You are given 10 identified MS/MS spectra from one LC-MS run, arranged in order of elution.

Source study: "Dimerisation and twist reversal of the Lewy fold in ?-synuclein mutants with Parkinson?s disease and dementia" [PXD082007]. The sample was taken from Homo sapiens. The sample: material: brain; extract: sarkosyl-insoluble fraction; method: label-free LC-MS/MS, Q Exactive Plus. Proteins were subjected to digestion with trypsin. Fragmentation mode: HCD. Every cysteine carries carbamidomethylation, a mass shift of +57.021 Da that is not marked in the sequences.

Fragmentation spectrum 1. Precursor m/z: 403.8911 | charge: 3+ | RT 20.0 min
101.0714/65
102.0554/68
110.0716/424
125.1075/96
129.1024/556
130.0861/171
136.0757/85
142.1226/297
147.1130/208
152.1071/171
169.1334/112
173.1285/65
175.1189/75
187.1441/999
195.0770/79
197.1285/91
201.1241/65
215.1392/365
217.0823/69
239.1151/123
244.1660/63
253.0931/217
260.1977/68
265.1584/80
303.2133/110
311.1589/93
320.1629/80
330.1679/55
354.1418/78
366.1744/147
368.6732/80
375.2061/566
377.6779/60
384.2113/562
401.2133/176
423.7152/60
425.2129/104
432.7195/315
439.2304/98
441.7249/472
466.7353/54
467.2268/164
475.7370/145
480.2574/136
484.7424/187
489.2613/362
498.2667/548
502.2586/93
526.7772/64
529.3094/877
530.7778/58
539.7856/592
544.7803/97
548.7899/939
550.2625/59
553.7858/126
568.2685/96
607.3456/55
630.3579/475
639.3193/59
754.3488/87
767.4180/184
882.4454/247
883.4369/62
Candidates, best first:
1. LTIDHTPERK: confident
Matched peaks: 187.1441 a2+, 548.7899 y9++, 529.3094 y4+, 539.7856 y9-H2O++, 375.2061 y6-H2O++, 384.2113 y6++, 129.1024 y1-H2O+, 498.2667 y8++, 630.3579 y5+, 441.7249 y7++, 110.0716 H immonium, 215.1392 b2+, 489.2613 y8-H2O++, 432.7195 y7-H2O++, 882.4454 y7+, 253.0931 DH internal, 147.1130 y1+, 767.4180 y6+, 130.0861 y1-NH3+, 467.2268 TIDH internal, 366.1744 IDH internal, 239.1151 HT internal, 303.2133 y2+, 197.1285 b2-H2O+, 265.1584 y4++, 354.1418 DHT internal, 102.0554 E immonium, 330.1679 TID internal

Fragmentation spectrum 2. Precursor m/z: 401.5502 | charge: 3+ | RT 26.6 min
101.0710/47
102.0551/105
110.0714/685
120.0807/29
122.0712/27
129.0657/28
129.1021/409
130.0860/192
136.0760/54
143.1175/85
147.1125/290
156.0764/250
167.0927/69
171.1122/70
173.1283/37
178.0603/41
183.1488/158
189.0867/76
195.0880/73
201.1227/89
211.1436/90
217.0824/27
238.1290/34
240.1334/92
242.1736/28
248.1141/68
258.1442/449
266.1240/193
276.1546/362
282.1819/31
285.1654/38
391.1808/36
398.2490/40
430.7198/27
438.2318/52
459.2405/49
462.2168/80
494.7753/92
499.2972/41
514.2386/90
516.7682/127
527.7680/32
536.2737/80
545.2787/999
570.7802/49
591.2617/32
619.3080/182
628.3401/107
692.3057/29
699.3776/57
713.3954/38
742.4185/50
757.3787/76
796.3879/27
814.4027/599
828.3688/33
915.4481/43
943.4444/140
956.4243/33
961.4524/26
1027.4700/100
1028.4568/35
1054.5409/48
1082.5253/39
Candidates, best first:
1. LGARITEADEK: confident
Matched peaks: 545.2787 y10++, 258.1442 y2-H2O+, 129.1021 y1-H2O+, 276.1546 y2+, 147.1125 y1+, 130.0860 y1-NH3+, 516.7682 y9++, 102.0551 E immonium, 143.1175 a2+, 536.2737 y10-H2O++, 462.2168 y4+, 171.1122 b2+, 398.2490 b4+, 285.1654 GAR internal, 391.1808 y3+, 591.2617 y5+, 692.3057 y6+

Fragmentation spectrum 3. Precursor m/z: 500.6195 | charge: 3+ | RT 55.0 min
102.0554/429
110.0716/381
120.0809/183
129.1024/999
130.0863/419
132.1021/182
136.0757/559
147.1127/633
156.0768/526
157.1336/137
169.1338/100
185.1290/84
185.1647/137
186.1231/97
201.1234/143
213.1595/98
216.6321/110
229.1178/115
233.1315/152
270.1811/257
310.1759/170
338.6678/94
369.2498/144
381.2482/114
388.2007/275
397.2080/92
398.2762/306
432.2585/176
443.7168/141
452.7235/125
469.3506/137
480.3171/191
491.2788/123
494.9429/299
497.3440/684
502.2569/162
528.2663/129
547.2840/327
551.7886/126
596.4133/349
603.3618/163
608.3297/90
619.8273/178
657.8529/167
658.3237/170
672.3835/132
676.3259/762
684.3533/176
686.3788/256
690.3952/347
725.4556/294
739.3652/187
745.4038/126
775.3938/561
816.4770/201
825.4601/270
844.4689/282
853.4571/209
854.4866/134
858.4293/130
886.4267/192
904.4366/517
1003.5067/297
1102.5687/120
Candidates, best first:
1. KGVIVVEVEDREK: confident
Matched peaks: 129.1024 y1-H2O+, 676.3259 y5+, 497.3440 b5+, 147.1127 y1+, 775.3938 y6+, 904.4366 y7+, 102.0554 E immonium, 130.0863 y1-NH3+, 596.4133 b6+, 547.2840 y4+, 398.2762 b4+, 494.9429 prec-NH3+++, 1003.5067 y8+, 725.4556 b7+, 388.2007 y6++, 270.1811 GVI internal, 686.3788 y12++, 886.4267 y7-H2O+, 480.3171 b5-NH3+, 432.2585 y3+, 502.2569 y8++, 369.2498 GVIV internal, 201.1234 VE-CO internal, 443.7168 y7-H2O++, 185.1647 VI-CO internal, 469.3506 a5+, 551.7886 y9++, 452.7235 y7++, 1102.5687 y9+, 229.1178 VE internal, 381.2482 b4-NH3+, 216.6321 y3++, 213.1595 VI internal, 186.1231 b2+, 338.6678 y5++, 608.3297 y10++

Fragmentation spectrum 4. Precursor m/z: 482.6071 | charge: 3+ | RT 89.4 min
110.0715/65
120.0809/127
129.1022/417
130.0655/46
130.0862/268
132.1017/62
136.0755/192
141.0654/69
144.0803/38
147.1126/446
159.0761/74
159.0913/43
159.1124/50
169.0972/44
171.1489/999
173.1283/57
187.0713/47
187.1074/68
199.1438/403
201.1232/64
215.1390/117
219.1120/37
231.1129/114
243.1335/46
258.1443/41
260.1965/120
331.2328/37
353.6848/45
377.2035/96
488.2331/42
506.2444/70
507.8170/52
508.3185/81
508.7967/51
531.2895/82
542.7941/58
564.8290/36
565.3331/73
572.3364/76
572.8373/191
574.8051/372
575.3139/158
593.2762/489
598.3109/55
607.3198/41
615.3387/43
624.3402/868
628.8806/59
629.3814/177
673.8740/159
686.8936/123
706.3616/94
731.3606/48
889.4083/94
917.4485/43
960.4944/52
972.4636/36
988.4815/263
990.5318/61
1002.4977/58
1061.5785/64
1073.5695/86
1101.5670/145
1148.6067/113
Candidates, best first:
1. VVVSASTREWAIK: confident
Matched peaks: 171.1489 a2+, 624.3402 y11++, 147.1126 y1+, 129.1022 y1-H2O+, 199.1438 b2+, 574.8051 y10++, 130.0862 y1-NH3+, 673.8740 y12++, 260.1965 y2+, 1148.6067 y10+, 531.2895 y9++, 159.0761 SA internal, 141.0654 SA-H2O internal, 187.1074 VS internal, 1061.5785 y9+, 990.5318 y8+, 159.1124 VS-CO internal, 169.0972 VS-H2O internal, 615.3387 y11-H2O++, 159.0913 W immonium, 258.1443 VSA internal, 331.2328 y3+

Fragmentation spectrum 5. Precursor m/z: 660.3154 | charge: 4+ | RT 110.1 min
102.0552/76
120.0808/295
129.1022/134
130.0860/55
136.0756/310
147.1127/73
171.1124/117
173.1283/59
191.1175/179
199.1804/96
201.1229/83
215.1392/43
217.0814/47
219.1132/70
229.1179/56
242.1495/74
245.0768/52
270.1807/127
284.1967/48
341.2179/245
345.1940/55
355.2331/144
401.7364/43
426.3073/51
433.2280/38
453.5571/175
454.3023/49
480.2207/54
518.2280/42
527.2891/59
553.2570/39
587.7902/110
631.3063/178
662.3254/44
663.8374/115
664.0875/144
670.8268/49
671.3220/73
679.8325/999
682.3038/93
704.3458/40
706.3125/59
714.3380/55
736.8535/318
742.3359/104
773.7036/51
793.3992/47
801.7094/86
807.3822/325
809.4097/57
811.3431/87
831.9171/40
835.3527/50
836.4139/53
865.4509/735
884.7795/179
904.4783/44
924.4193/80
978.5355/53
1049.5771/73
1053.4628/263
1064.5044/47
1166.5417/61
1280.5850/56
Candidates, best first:
1. AFTGREFDELNPSAQRDACLNAR: confident
Matched peaks: 679.8325 y12++, 807.3822 y21+++, 736.8535 y13++, 120.0808 F immonium, 1053.4628 b9+, 191.1175 a2+, 631.3063 y11++, 453.5571 y12+++, 587.7902 y10++, 924.4193 b8+, 102.0552 E immonium, 671.3220 y12-NH3++, 219.1132 b2+, 1166.5417 b10+, 1280.5850 b11+, 245.0768 DE internal, 773.7036 y20+++, 670.8268 y12-H2O++, 793.3992 y14++, 217.0814 DE-CO internal, 662.3254 b6+, 518.2280 b9-H2O++, 704.3458 y6+

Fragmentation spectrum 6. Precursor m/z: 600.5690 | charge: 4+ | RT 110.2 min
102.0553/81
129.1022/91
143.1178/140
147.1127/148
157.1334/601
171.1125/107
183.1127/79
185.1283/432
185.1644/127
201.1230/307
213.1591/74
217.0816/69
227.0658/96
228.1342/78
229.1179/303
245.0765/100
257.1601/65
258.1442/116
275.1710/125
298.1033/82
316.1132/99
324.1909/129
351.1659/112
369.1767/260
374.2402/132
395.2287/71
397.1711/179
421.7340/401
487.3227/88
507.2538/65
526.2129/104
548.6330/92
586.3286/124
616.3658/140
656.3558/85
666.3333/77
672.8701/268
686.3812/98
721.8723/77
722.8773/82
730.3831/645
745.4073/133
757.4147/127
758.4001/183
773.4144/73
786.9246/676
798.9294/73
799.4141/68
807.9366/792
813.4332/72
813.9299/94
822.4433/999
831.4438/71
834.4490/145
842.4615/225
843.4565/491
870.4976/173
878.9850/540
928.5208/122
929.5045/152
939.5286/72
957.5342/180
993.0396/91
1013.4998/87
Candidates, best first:
1. EDAVEVLAIDNTSVRNRQIEK: confident
Matched peaks: 822.4433 y14++, 786.9246 y13++, 730.3831 y12++, 157.1334 LA-CO internal, 878.9850 y15++, 185.1283 LA internal, 201.1230 VE-CO internal, 229.1179 VE internal, 672.8701 y11++, 397.1711 b4-H2O+, 147.1127 y1+, 143.1178 AV-CO internal, 757.4147 y20+++, 185.1644 VL-CO internal, 586.3286 y15+++, 928.5208 y16++, 258.1442 y2-H2O+, 171.1125 AV internal, 526.2129 b5-H2O+, 245.0765 b2+, 316.1132 b3+, 227.0658 b2-H2O+, 813.9299 y14-NH3++, 548.6330 y14+++, 129.1022 y1-H2O+, 993.0396 y17++, 298.1033 b3-H2O+, 102.0553 a1+, 721.8723 y12-NH3++, 213.1591 VL internal, 813.4332 y14-H2O++, 217.0816 a2+

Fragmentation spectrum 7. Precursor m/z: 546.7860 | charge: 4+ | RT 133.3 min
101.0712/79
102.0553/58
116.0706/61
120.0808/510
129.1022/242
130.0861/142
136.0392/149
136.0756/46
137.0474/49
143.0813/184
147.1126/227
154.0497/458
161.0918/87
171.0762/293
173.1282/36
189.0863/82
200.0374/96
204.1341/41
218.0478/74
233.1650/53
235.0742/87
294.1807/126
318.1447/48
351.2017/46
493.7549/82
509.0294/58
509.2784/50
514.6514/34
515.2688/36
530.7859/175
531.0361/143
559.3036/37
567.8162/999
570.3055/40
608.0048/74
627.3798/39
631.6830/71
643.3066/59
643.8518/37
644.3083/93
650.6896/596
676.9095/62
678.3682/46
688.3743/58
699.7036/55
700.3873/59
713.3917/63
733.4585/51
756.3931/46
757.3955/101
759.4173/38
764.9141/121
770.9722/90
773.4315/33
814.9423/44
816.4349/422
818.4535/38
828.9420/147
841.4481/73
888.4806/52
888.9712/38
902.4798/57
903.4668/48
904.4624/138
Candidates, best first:
1. SM[+15.9949]GAIVRGFDTRAAALEQFK: fairly confident
Matched peaks: 567.8162 y10++, 650.6896 y18+++, 120.0808 F immonium, 171.0762 b2-CH4SO+, 129.1022 y1-H2O+, 147.1126 y1+, 530.7859 prec-CH4SO++++, 531.0361 prec-CH4SO++++ isotope, 130.0861 y1-NH3+, 294.1807 y2+, 235.0742 b2+, 101.0712 Q immonium, 608.0048 y16+++, 631.6830 y17+++, 102.0553 E immonium, 699.7036 y19+++, 570.3055 y15+++, 559.3036 y10-NH3++

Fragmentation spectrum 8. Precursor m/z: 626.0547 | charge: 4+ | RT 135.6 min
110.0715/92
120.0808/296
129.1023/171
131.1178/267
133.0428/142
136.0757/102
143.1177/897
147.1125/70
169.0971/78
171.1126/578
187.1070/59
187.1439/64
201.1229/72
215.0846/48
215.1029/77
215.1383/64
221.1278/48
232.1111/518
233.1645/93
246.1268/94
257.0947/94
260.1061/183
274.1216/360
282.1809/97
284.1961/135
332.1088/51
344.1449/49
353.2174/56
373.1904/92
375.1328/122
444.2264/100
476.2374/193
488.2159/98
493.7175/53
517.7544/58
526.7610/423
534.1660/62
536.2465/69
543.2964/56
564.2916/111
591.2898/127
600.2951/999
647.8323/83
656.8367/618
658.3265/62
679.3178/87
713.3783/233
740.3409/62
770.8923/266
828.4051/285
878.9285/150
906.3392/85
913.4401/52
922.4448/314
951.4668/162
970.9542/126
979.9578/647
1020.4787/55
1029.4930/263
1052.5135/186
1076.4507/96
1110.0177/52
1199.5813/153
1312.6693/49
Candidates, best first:
1. AVLCVDSTDDLLFTGSKDRTCK: confident
Matched peaks: 600.2951 y10++, 143.1177 a2+, 979.9578 y17++, 656.8367 y11++, 171.1126 b2+, 232.1111 CV-CO internal, 526.7610 y9++, 274.1216 LC internal, 922.4448 y16++, 120.0808 F immonium, 828.4051 y14++, 770.8923 y13++, 1029.4930 y18++, 713.3783 y12++, 476.2374 y8++, 1052.5135 y9+, 260.1061 CV internal, 129.1023 y1-H2O+, 951.4668 y8+, 1199.5813 y10+, 878.9285 y15++, 133.0428 C(cam) immonium, 284.1961 b3+, 591.2898 y10-H2O++, 970.9542 y17-H2O++, 375.1328 CVD internal, 564.2916 y4+, 444.2264 b4+, 488.2159 LCVD internal, 1076.4507 b10+, 246.1268 LC-CO internal, 373.1904 VLC internal, 679.3178 y5+, 647.8323 y11-H2O++, 215.1029 VD internal, 147.1125 y1+, 658.3265 b6+, 187.1070 VD-CO internal, 517.7544 y9-H2O++, 543.2964 b5+, 1020.4787 y18-H2O++, 913.4401 y16-H2O++, 332.1088 TDD internal, 344.1449 DDL internal, 1312.6693 y11+

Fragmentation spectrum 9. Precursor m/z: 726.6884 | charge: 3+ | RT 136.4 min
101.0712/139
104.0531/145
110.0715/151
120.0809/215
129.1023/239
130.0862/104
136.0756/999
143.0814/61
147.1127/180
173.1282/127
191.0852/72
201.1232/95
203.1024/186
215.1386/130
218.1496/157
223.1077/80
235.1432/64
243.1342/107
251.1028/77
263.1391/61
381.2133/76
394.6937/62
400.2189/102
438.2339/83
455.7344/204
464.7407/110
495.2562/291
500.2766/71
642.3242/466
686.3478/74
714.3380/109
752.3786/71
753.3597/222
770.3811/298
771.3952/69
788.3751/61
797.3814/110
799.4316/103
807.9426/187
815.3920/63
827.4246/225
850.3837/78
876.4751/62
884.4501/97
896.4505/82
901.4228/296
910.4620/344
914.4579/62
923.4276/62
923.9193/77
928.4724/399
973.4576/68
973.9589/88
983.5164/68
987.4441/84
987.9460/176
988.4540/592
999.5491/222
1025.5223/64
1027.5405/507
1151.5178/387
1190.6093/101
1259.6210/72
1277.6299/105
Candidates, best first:
1. IEEREGITVYSMQFGGYAK: confident
Matched peaks: 136.0756 Y immonium, 988.4540 y9+, 1027.5405 b9+, 642.3242 y6+, 928.4724 b8+, 1151.5178 y10+, 910.4620 b8-H2O+, 770.3811 y7+, 901.4228 y8+, 495.2562 y5+, 129.1023 y1-H2O+, 827.4246 b7+, 753.3597 y7-NH3+, 999.5491 a9+, 120.0809 F immonium, 455.7344 b8-H2O++, 147.1127 y1+, 218.1496 y2+, 104.0531 M immonium, 101.0712 Q immonium, 215.1386 a2+, 464.7407 b8++, 714.3380 b6+, 243.1342 b2+, 1277.6299 b11+, 130.0862 y1-NH3+, 799.4316 a7+, 1190.6093 b10+, 201.1232 y2-NH3+, 438.2339 y4+, 223.1077 YS-CO internal, 251.1028 YS internal, 381.2133 y3+, 686.3478 a6+, 1259.6210 b11-H2O+, 235.1432 VY-CO internal, 263.1391 VY internal

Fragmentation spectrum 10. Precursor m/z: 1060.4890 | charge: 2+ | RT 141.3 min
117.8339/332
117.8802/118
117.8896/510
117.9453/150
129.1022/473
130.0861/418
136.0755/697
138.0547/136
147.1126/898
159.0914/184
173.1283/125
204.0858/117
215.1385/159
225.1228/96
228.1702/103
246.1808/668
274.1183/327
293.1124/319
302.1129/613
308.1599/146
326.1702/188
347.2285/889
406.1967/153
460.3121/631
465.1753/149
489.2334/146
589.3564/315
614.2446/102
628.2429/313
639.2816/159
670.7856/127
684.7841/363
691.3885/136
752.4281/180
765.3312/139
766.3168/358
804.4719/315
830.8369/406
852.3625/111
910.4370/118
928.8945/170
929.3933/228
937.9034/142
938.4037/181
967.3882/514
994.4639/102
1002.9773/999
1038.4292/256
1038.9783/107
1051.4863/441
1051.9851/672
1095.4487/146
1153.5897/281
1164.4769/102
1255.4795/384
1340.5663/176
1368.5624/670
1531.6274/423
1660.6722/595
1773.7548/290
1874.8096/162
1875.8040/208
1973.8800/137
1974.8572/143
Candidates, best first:
1. DWYSGRSDAGCLYELTVK: confident
Matched peaks: 1002.9773 y17++, 147.1126 y1+, 347.2285 y3+, 136.0755 Y immonium, 1051.9851 prec-NH3++, 1368.5624 b12+, 246.1808 y2+, 460.3121 y4+, 302.1129 b2+, 1660.6722 b14+, 967.3882 b8+, 129.1022 y1-H2O+, 1051.4863 prec-H2O++, 1531.6274 b13+, 130.0861 y1-NH3+, 830.8369 b14++, 1255.4795 b11+, 684.7841 b12++, 766.3168 b13++, 274.1183 a2+, 293.1124 YE internal, 589.3564 y5+, 628.2429 b11++, 1773.7548 b15+, 1153.5897 y10+, 1038.4292 b9+, 929.3933 b16-NH3++, 1875.8040 b16+ isotope, 159.0914 W immonium, 938.4037 b16++ isotope, 1340.5663 a12+, 928.8945 b16-H2O++, 1874.8096 b16+, 215.1385 LT internal, 406.1967 LYE internal, 465.1753 b3+, 1095.4487 b10+, 937.9034 b16++, 765.3312 b6+, 1973.8800 b17+, 852.3625 b7+, 228.1702 y2-H2O+, 994.4639 y17-NH3++